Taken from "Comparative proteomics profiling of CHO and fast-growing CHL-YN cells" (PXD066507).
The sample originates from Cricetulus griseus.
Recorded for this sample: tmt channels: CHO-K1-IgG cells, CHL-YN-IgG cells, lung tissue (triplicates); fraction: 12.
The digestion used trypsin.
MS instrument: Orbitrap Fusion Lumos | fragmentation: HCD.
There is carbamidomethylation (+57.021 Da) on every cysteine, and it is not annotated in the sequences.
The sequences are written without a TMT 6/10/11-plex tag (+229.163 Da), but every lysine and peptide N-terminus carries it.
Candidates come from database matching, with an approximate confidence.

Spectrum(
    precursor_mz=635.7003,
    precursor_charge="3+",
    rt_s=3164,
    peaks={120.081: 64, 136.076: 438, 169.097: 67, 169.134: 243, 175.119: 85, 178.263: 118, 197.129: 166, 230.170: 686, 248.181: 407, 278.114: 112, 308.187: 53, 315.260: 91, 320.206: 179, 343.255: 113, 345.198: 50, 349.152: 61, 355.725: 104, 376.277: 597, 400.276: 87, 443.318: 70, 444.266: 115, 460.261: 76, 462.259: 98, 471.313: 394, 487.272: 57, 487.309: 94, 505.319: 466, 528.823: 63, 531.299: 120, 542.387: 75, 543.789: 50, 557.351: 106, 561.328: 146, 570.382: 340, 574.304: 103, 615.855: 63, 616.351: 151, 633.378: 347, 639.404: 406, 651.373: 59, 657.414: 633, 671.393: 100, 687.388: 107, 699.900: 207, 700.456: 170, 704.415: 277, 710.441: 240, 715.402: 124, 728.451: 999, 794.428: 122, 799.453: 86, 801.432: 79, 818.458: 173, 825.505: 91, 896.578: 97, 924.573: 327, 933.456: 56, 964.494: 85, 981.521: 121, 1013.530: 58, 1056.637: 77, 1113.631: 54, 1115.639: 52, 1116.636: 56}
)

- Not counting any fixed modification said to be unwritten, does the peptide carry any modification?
  Modifications to report: none.

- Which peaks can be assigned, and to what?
  728.45 b6
230.17 tag ion
657.41 b5
376.28 y1
505.32 y2
136.08 imm. Y
639.40 b5-H2O
471.31 b3
633.38 y3
570.38 b4
924.57 b8
704.42 y4
169.13 PV-CO internal
710.44 b6-H2O
818.46 y5
700.46 a6
197.13 PV internal
616.35 y3-NH3
981.52 y6
343.26 b1
278.11 YN internal
687.39 y4-NH3
896.58 a8
487.31 y2-H2O
315.26 a1
825.51 b7
400.28 b2
964.49 y6-NH3
801.43 y5-NH3
542.39 a4
443.32 a3
169.10 AP internal
349.15 YNA internal
308.19 y3-H2O²⁺

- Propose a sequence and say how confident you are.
  IGAVSAPVYNAQEK [0.99]
Apparently also in the isolation window: DVINQMTIPASSPATAKPSR/4 at m/z 636.36, with y1 175.12, b2 444.27, b3 557.35, b4 671.39, b5 799.45, y8 1056.64